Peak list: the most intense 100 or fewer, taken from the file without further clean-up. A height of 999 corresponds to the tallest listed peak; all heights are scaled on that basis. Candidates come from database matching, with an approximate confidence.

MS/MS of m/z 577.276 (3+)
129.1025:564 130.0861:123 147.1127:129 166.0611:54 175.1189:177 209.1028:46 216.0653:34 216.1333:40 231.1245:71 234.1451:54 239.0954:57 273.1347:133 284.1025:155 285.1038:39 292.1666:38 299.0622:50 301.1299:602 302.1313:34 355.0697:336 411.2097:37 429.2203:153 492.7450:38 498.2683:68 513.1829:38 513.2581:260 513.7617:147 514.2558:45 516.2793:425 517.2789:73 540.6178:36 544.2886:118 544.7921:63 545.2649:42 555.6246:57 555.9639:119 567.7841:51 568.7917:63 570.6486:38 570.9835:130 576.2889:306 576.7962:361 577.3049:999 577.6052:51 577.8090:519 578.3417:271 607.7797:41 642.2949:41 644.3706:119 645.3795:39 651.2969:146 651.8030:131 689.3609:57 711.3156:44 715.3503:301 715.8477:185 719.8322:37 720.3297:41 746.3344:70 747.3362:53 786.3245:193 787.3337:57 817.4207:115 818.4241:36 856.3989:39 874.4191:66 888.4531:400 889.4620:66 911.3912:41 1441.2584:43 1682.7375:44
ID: KYHPDTNKDDPNASK
How sure: very high, 99%
Competing matches: nothing close
Elemental formula: C73H112N22O27; Share of listed intensity explained: 26%; Bonds covered: 8 of 14; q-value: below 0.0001; Stretches of unproven order: K1-Y2, P4-D5, T6-N7, P11-A13
Labelled peaks: 147.1127 is y1, 234.1451 is y2, 516.2793 is y5, 746.3344 is y7, 874.4191 is y8, 545.2649 is y10^2, 651.2969 is y12^2, 719.8322 is y13^2, 292.1666 is b2, 429.2203 is b3, 856.3989 is b7, 492.7450 is b8^2, 607.7797 is b10^2, 129.1025 is y1-H2O, 130.0861 is y1-NH3, 216.1333 is y2-H2O, 498.2683 is y5-H2O, 642.2949 is y12-H2O^2, 711.3156 is y13-NH3^2, 411.2097 is b3-H2O, 517.2789 is y5 iso1, 651.8030 is y12^2 iso1, 720.3297 is y13^2 iso1, 747.3362 is y7 iso1

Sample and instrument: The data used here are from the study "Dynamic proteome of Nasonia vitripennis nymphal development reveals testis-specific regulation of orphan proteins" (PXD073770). Species sampled: Nasonia vitripennis. Protease used: trypsin. MS used: Q Exactive HF.